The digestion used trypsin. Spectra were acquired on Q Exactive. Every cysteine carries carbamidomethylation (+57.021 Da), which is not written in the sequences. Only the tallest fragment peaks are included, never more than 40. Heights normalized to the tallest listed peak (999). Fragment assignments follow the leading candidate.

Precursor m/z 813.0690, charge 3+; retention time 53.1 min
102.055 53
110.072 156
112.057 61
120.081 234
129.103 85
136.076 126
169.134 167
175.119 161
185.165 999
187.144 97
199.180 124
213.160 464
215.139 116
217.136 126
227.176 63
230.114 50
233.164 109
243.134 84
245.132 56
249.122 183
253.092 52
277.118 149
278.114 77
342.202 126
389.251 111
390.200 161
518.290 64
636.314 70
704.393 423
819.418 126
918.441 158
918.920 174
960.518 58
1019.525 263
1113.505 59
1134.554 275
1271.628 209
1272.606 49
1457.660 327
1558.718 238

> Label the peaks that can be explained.
102.055 (imm E) | 110.072 (imm H) | 120.081 (imm F) | 136.076 (imm Y) | 175.119 (y1+) | 185.165 (a2+) | 187.144 (int(TI-CO)) | 213.160 (b2+) | 215.139 (int(TI)) | 243.134 (int(IE)) | 249.122 (int(EF-CO)) | 253.092 (int(HD)) | 277.118 (int(EF)) | 278.114 (int(NY)) | 342.202 (b3+) | 389.251 (y3+) | 390.200 (int(IEF)) | 518.290 (y4+) | 636.314 (y11++) | 704.393 (y6+) | 819.418 (y7+) | 1019.525 (y9+) | 1134.554 (y10+) | 1271.628 (y11+) | 1457.660 (y13+) | 1558.718 (y14+)

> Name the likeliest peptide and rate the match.
VIEFINYTGEHDTVDSVETIR
Match confidence: 99%